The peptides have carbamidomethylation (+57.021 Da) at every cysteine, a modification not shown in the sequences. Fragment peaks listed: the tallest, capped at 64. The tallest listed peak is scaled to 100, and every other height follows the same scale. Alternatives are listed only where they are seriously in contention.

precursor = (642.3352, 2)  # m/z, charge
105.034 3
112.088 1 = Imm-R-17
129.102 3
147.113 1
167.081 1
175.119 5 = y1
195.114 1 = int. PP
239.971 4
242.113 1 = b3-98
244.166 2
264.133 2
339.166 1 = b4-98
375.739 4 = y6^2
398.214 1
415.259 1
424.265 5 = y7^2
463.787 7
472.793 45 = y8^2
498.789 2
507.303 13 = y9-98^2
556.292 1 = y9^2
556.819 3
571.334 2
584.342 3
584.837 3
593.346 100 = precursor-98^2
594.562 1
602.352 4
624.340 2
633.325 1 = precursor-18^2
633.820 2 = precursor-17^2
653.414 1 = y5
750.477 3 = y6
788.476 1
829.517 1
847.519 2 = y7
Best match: TAS[Phospho]PPPPPKRR, very high
Formula: C53H91N18O17P; Calculated mass: 1282.6547 Da; Precursor mass error: +0.9 ppm; Explained intensity: 80%; Bonds covered: 6 of 10; Protein match: Serine/arginine repetitive matrix protein 1 (Srrm1, Q52KI8); Stretches of unproven order: T1-A2, P7-R10

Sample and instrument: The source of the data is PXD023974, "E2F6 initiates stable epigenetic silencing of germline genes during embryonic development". The biological material was derived from Mus musculus. Conditions of this sample: strain: E14TG2a embryonic stem cells; material: nuclear extract; genotype: 3xHA-E2F6 expressing; treatment: anti-HA immunoprecipitation. Mass spectrometer: Q Exactive Plus.